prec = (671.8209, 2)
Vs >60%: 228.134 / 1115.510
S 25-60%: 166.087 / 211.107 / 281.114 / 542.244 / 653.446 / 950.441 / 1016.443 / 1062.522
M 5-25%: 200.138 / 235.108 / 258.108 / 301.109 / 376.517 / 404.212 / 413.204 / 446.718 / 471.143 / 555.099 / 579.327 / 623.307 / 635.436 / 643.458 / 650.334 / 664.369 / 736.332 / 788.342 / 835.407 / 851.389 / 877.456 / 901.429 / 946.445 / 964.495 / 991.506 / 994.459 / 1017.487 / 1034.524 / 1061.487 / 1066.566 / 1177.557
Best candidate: VQVDLHGQGGADF (confidence 99%)
Bond coverage: 8 of 12
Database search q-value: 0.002
Protein match: Vitellogenin domain-containing protein (RvY_01091-1, A0A1D1UL60)
Residues: 1987-1999
Species: Ramazzottius varieornatus
Precursor neutral mass: 1341.627 Da
Cleavage: one end was not made by the enzyme
Matched peaks: 228.134 -> b2, 1115.510 -> y11, 166.087 -> y1, 211.107 -> b2-NH3, 281.114 -> y2, 1016.443 -> y10, 1062.522 -> b11, 991.506 -> b10, 1177.557 -> b12, 877.456 -> b8, 200.138 -> a2, 901.429 -> y9, 788.342 -> y8

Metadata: Organisms in this study: Ramazzottius varieornatus and Hypsibius exemplaris. The sample: material: storage cells; treatment: starved 48 h. Digestion enzyme: trypsin. The instrument was Orbitrap Exploris 480, and the fragmentation method was HCD.